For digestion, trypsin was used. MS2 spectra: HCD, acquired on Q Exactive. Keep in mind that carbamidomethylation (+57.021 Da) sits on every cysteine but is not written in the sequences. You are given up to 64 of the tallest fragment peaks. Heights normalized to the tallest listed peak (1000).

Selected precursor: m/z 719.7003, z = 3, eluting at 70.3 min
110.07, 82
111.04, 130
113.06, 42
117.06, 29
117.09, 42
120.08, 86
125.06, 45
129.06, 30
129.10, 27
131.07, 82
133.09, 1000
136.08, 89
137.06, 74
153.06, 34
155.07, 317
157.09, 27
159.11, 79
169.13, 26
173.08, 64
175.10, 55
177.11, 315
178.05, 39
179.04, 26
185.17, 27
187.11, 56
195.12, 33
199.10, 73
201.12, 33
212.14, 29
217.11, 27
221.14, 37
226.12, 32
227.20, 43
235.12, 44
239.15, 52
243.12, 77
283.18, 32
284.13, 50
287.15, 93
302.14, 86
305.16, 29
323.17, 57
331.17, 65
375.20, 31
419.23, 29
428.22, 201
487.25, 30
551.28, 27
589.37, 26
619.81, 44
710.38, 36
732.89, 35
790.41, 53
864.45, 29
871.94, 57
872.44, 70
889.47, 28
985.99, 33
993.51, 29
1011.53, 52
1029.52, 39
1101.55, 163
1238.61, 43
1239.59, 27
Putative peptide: VSDLYDLIHPNAS[Formyl]DTLTVR (80%); or none of these (20%)
Measured neutral mass: 2156.079 Da
Marked peaks: 589.37 [y5+], 1101.55 [y10+], 551.28 [y10++], 1238.61 [y11+], 619.81 [y11++], 732.89 [y13++], 790.41 [y14++], 871.94 [y15++], 985.99 [y17++], 1029.52 [y18++], 187.11 [b2+], 302.14 [b3+], 284.13 [b3-H2O+], 159.11 [a2+], 110.07 [immonium H], 136.08 [immonium Y], 872.44 [y15++ M+1]